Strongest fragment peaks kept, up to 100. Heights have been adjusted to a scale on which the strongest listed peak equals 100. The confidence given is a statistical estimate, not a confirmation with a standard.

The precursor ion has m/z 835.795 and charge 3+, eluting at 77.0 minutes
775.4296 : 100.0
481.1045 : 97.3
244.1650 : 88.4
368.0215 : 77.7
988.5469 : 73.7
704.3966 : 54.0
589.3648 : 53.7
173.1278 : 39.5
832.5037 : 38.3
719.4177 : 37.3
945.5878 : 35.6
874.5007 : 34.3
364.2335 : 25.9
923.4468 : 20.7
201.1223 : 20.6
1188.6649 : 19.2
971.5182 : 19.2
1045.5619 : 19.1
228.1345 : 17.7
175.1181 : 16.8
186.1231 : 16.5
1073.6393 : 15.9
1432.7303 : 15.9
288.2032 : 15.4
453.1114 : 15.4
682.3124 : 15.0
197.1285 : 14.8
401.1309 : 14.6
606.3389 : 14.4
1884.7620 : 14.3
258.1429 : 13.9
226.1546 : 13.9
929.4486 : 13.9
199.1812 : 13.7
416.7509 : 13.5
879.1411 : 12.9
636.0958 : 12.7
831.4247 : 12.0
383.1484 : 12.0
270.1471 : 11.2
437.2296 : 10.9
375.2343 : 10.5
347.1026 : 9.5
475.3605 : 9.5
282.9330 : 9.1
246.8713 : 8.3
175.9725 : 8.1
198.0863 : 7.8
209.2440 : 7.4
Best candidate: IIHLNQLLQEDSLNVADLTSLR
Confidence in the match: 99%
Theoretical neutral mass: 2504.3599 Da
Share of listed intensity explained: 54%
Backbone bonds with an ion: 14 of 21
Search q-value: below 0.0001
Source protein: Proteasome activator complex subunit 2 (PSME2, A0A8C0PY46)
Position in protein: 40-61
Protein's organism: Canis lupus
Neutral mass: 2504.363 Da
Identified fragments: 173.1278: internal SL-CO, 175.1181: y1, 199.1812: a2, 201.1223: internal SL, 228.1345: internal LN, 288.2032: y2, 364.2335: b3, 375.2343: y3, 416.7509: b7++, 589.3648: y5, 704.3966: y6, 719.4177: b6, 775.4296: y7, 832.5037: b7, 874.5007: y8, 945.5878: b8, 971.5182: y9-NH3, 988.5469: y9, 1073.6393: b9, 1188.6649: y11, 1432.7303: y13

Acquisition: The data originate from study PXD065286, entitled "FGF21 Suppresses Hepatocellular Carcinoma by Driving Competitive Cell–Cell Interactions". The biological material was derived from Canis lupus familiaris. Recorded for this sample: strain: MDCK; material: cells; genotype: FLAG-tagged ASK1 stable expression with tetracycline-inducible Scrib shRNA; extract: biotin switch, anti-FLAG immunoprecipitation of ASK1, trypsin digest. The sample was digested using trypsin. The data come from Q Exactive.